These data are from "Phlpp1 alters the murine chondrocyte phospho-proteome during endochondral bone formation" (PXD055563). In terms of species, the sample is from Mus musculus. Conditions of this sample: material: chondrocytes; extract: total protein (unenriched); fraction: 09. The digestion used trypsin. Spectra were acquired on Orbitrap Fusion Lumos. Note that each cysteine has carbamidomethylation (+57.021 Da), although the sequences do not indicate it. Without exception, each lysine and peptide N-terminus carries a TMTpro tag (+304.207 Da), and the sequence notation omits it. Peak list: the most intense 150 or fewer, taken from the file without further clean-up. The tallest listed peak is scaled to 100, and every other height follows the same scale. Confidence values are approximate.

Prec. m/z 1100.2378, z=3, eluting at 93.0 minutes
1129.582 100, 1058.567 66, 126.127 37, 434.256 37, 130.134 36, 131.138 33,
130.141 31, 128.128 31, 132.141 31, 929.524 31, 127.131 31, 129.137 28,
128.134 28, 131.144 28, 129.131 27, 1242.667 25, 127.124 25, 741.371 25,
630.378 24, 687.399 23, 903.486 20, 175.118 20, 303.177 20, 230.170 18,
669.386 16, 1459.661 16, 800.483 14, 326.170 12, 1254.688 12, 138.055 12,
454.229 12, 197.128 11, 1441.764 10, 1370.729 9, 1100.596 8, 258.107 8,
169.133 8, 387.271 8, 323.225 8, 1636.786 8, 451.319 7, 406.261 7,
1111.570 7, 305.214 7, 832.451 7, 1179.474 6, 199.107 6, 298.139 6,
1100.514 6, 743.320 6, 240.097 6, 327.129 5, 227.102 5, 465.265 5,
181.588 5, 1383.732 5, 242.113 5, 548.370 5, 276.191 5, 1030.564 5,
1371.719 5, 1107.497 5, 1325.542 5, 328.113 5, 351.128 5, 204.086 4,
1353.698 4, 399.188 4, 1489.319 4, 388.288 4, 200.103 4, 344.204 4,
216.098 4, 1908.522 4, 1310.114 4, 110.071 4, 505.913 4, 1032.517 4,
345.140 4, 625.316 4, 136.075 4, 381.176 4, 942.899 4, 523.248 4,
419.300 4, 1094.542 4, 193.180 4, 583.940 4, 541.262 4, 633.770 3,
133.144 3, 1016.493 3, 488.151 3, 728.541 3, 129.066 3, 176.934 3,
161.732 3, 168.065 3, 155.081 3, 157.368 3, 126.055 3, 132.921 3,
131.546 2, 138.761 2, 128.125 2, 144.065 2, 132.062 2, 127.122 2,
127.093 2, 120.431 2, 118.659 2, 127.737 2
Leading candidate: EPVGLEEPVEQSSTAAQLPEATSQELVR
Confidence: 0.99
Modified residues: only the fixed ones
Elemental formula: C135[13C]7H233N35[15N]2O52
Theoretical neutral mass: 3297.6901 Da
Precursor error: +0.5 ppm
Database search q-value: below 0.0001
Precursor neutral mass: 3297.692 Da
Matched peaks: 1129.582 = y10, 1058.567 = b7, 126.127 = reporter, 434.256 = b1, 130.134 = reporter, 131.138 = reporter, 130.141 = reporter, 128.128 = reporter, 132.141 = reporter, 929.524 = b6, 127.131 = reporter, 129.137 = reporter, 128.134 = reporter, 131.144 = reporter, 129.131 = reporter, 1242.667 = y11, 127.124 = reporter, 630.378 = b3, 687.399 = b4, 903.486 = y8, 175.118 = y1, 669.386 = b4-H2O, 800.483 = b5, 326.170 = int EPV, 1254.688 = b9, 454.229 = int PVEQ, 197.128 = int PV, 1441.764 = y13, 1370.729 = y12, 258.107 = int EQ, 169.133 = int PV-CO, 387.271 = y3, 406.261 = a1, 1111.570 = y10-H2O, 305.214 = tag ion, 832.451 = y7, 199.107 = int EP-CO, 298.139 = int PEA, 240.097 = int EQ-H2O, 327.129 = int EQS-H2O, 227.102 = int EP, 1383.732 = b10, 1353.698 = y12-NH3, 399.188 = int PEAT, 200.103 = int AQ, 216.098 = int QS, 345.140 = int EQS, 625.316 = int PVGLEE, 541.262 = int PVEQS, 133.144 = reporter, 128.125 = reporter, 127.122 = reporter